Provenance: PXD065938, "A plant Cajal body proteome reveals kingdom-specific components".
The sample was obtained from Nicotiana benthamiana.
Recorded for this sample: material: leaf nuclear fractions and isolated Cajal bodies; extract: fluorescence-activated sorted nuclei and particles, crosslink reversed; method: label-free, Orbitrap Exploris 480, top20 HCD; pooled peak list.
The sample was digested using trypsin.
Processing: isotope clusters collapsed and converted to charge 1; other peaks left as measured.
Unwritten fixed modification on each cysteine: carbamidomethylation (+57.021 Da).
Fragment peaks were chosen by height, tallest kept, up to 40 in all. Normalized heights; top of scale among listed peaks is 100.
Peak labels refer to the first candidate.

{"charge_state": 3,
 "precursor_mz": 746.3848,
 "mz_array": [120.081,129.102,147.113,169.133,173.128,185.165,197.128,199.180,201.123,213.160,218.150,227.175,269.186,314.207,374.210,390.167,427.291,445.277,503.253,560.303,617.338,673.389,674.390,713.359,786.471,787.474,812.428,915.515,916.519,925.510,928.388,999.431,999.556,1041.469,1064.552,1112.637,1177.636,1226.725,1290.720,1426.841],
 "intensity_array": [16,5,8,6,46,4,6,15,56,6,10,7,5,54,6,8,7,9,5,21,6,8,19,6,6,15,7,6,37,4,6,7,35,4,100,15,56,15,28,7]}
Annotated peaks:
| m/z | ion |
|---|---|
| 147.11 | y1 +K |
| 928.39 | y8 |
| 1041.47 | y9 +I |
| 713.36 | y19³⁺ |
| 213.16 | b2 +VL |
| 129.10 | y1-H2O |
| 185.17 | a2 |
| 120.08 | immonium F |
Hits: {"VLLMPVAEFPVIFSEDESSK": "60%"}
Neutral mass: 2236.133 Da